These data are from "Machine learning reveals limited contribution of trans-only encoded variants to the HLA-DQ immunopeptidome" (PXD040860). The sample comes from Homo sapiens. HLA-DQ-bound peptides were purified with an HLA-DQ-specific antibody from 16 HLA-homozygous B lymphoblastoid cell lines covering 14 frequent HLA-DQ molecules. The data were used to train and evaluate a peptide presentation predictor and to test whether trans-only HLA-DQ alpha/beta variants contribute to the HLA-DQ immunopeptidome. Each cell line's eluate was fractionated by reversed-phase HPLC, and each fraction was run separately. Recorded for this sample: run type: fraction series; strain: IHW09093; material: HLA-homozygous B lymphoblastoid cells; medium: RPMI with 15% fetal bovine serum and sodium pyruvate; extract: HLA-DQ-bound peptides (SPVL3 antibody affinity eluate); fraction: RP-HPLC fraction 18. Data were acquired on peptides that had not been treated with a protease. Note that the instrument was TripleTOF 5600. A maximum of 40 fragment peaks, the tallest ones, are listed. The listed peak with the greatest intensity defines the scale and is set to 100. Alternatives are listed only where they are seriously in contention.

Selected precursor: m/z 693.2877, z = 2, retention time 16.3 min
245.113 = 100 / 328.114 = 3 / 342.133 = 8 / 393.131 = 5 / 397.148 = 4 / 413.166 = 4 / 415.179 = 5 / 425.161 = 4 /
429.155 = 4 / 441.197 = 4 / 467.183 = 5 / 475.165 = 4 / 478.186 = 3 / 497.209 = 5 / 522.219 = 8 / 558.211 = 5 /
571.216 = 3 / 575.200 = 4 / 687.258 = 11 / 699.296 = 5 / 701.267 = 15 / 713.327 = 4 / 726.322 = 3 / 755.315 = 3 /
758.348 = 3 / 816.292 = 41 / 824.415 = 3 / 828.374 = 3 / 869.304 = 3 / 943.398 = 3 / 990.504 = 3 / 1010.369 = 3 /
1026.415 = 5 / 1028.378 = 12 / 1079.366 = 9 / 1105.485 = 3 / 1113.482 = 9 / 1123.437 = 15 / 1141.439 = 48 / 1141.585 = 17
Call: DPESEEEPDLPE (0.99)
Modifications: none | Formula: C57H84N12O28 | Calculated mass: 1384.5518 Da | Protein's organism: Homo sapiens | Measured neutral mass: 1384.561 Da | Residues the ladder does not order: D1-E3, P8-D9, P11-E12
Annotated peaks:
- y2, 245.113
- b3, 342.133
- b4, 429.155
- internal ESEE, 475.165
- b5, 558.211
- b6, 687.258
- y6, 699.296
- internal PESEEE, 701.267
- b7, 816.292
- y7, 828.374
- b9-H2O, 1010.369
- y9-H2O, 1026.415
- b9, 1028.378
- b10-H2O, 1123.437
- b10, 1141.439